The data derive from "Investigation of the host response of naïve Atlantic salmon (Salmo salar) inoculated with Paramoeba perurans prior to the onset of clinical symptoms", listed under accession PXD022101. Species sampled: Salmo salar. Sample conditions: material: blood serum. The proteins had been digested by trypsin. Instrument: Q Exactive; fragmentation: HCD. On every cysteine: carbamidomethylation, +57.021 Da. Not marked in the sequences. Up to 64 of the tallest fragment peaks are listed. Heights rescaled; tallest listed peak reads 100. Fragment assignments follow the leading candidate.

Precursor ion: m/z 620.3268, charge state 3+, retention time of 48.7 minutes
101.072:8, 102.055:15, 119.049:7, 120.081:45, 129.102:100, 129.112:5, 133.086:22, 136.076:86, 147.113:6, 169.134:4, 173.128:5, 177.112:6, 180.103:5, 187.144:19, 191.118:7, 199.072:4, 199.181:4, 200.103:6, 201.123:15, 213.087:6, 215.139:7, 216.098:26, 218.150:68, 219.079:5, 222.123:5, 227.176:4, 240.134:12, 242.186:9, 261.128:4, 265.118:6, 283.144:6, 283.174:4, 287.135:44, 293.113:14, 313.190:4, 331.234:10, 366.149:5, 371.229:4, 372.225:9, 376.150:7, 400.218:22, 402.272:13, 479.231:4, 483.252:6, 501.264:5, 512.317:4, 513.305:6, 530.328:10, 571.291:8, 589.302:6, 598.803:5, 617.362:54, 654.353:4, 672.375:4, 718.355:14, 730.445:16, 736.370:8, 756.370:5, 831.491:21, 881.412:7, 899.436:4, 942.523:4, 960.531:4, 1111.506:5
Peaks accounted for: 218.150 is y2, 331.234 is y3, 402.272 is y4, 530.328 is y5, 617.362 is y6, 730.445 is y7, 831.491 is y8, 960.531 is y9, 371.229 is b3, 589.302 is b5, 736.370 is b6, 899.436 is b7, 201.123 is y2-NH3, 513.305 is y5-NH3, 942.523 is y9-H2O, 240.134 is b2-H2O, 177.112 is b3-H2O^2+, 571.291 is b5-H2O, 672.375 is b6-CH4SO, 718.355 is b6-H2O, 1111.506 is b9-H2O, 102.055 is a1, 187.144 is TI-CO internal, 200.103 is QA internal, 215.139 is TI internal, 216.098 is SQ internal, 219.079 is M[Oxidation]A internal, 242.186 is KL internal, 261.128 is LM[Oxidation] internal, 265.118 is YE-CO internal, 287.135 is SQA internal, 293.113 is YE internal, 313.190 is QAI internal, 366.149 is M[Oxidation]AF internal, 400.218 is ISQA internal, 479.231 is LM[Oxidation]AF internal, 101.072 is immonium Q, 120.081 is immonium F, 136.076 is immonium Y
Likeliest peptide: EKLM[Oxidation]AFYETISQAIKA - 0.99
Modified residues: oxidation on M4
Molecular formula: C84H135N19O26S
Explained intensity: 72%
Bond coverage: 11 of 15
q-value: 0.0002
Organism: Salmo salar
Observed mass: 1857.959 Da
Order not fixed by the main ion series: E1-L3, M4-A5, K15-A16